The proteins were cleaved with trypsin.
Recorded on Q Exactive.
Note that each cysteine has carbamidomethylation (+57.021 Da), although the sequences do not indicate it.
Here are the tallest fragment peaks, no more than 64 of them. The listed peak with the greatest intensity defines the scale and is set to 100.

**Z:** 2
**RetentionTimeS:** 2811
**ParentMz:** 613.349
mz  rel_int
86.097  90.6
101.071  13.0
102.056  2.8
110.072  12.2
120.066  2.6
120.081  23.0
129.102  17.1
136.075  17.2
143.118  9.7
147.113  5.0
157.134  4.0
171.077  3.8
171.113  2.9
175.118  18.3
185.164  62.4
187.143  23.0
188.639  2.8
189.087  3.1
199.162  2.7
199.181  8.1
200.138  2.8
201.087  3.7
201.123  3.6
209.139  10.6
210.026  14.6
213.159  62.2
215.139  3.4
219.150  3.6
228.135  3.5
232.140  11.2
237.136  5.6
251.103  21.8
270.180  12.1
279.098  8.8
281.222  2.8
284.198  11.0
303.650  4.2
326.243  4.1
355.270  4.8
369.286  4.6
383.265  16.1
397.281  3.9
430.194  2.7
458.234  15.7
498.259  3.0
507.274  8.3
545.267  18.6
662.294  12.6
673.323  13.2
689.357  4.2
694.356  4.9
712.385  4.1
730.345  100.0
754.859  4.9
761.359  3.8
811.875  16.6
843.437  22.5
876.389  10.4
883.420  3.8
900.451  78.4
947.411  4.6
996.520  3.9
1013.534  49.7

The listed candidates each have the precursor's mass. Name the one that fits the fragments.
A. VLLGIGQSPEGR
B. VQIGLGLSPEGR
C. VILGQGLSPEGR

A fits best. The b and y ion matches total 13 for A, 5 for B and 11 for C.

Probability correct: 99%
Annotation:
730.345: y7
86.097: imm(L/I)
900.451: y9
185.164: a2
213.159: b2
1013.534: y10
843.437: y8
545.267: y5
175.118: y1
383.265: b4
458.234: y4
673.323: y6
101.071: imm(Q)
232.140: y2
284.198: internal-LLG
143.118: internal-LG-CO
507.274: y10 2+
355.270: a4
326.243: b3
397.281: internal-LLGI
883.420: y9-NH3
228.135: internal-GIG
171.113: internal-LG
102.056: imm(E)